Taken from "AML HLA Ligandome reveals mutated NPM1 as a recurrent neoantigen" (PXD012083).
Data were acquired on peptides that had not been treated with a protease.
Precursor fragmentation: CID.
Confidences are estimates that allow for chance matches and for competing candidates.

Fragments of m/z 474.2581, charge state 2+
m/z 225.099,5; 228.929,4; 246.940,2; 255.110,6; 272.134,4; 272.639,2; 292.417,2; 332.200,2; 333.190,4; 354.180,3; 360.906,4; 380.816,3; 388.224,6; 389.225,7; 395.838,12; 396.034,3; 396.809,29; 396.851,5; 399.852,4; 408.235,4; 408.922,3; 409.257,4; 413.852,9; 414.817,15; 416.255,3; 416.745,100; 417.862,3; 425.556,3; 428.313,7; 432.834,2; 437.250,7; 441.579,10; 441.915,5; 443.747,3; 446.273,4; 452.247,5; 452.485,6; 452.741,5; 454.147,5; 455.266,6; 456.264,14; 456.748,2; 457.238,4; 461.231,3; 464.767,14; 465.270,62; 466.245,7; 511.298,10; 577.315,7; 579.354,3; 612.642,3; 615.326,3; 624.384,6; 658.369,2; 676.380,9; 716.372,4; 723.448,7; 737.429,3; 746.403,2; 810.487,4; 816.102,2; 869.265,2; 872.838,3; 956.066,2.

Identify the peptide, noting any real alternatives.
* DRVMLTGR (99%)

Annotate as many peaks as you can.
255.110 is b2-NH3 | 272.134 is b2 | 333.190 is y3 | 354.180 is b3-NH3 | 408.235 is y7-NH3 2+ | 416.745 is y7 2+ | 446.273 is y4 | 577.315 is y5 | 615.326 is b5 | 658.369 is y6-H2O | 676.380 is y6 | 716.372 is b6